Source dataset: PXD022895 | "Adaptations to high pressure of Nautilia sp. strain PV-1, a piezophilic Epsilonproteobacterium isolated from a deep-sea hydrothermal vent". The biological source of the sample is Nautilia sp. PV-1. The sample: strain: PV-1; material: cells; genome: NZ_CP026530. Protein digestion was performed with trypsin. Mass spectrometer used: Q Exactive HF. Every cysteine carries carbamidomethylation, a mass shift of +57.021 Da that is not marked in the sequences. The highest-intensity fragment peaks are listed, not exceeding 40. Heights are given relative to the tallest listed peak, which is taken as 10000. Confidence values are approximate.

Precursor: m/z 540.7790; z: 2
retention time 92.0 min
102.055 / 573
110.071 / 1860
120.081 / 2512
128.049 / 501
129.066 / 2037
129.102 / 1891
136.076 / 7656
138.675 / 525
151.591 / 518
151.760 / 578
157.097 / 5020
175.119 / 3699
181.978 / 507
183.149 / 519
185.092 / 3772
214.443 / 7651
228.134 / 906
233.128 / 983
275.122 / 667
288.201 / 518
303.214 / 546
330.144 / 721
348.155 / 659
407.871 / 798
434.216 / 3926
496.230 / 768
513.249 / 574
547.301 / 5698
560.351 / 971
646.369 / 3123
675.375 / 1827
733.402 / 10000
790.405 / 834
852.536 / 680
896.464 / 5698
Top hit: SPYSVIGAMR [0.99]
Modified residues: none
Explained intensity: 65%
Backbone bonds with an ion: 6 of 9
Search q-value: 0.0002
From protein: EchB (NAMH_0631, B9L8T9)
Protein positions: 108-117
Observed mass: 1079.543 Da
Residues whose order the peaks leave open: S1-P2, G7-M9
Fragment annotation: {"internal GA": 129.066, "Imm-Y": 136.076, "a2": 157.097, "y1": 175.119, "b2": 185.092, "b3-H2O": 330.144, "b3": 348.155, "y4": 434.216, "y5": 547.301, "y6": 646.369, "y7": 733.402, "y8": 896.464}